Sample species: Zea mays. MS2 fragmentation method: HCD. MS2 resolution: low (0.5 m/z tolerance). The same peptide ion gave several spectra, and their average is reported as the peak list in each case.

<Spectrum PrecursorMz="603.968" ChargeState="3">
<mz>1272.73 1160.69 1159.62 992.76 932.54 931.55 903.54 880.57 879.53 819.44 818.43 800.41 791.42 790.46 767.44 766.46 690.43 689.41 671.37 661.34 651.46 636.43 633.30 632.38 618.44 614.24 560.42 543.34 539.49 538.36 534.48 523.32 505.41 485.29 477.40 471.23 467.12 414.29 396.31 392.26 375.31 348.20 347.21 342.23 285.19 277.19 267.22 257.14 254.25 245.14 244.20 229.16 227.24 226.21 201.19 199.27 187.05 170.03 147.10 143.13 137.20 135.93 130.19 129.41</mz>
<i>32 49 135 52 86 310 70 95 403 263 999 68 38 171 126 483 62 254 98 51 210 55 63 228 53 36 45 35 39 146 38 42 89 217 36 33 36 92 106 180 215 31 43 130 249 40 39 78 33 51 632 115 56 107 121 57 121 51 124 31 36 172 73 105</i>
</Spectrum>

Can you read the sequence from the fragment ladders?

Neutral mass 1808.882 Da (precursor m/z 603.968, 3+).

From a start of water plus a proton (19.018), the y ions read from the C-terminal end:
y1 147.10: +128.08 = K/Q
y2 244.20: +97.10 = P
y3 375.31: +131.11 = M
y4 538.36: +163.05 = Y
y5 651.46: +113.10 = L/I
y6 766.46: +115.00 = D
y7 879.53: +113.07 = L/I
y8 992.76: +113.23 = L/I
Taking the last y ion from MH+ leaves 817.13 = a gap (residues unknown)

b ions: N-terminus first, starting mass one proton (1.007):
b2 285.19: +284.18 = maybe F + H, or H + M(+15.99), or K/Q + R; order not shown
b3 414.29: +129.10 = E
b4 485.29: +71.00 = A
b5 632.38: +147.09 = F
b6 689.41: +57.03 = G
b7 818.43: +129.02 = E
b8 931.55: +113.12 = L/I
b10 1159.62: +228.07 = maybe D + L/I, or E + V, or M + P, or N + N; order not shown
b11 1272.73: +113.11 = L/I

Combined: [284.18]EAFGELLDLYMP(K/Q). These steps give only the mass of each gap. I and L are not distinguished.

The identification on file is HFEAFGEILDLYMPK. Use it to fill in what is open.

284.18: HF, 284.127 by calculation
Total: 1808.881 Da calculated, 1808.882 Da from the precursor.

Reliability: secure, 99%
Fragment matches:
b7	818.43
y2	244.20
y6	766.46
y7	879.53
b8	931.55
b7+i	819.44
b6	689.41
b2	285.19
b5	632.38
b4	485.29
y3	375.31
y5	651.46
a7	790.46
y4	538.36
b10	1159.62
y6+i	767.44
y1	147.10
y2-18	226.21
b3-18	396.31
b6-18	671.37
y7+i	880.57
b3	414.29
b8+i	932.54
a2	257.14
b7-18	800.41
b5+i	633.30
b6+i	690.43
y8	992.76
a6	661.34
b2-18	267.22
y4+i	539.49
b11	1272.73
b2^2	143.13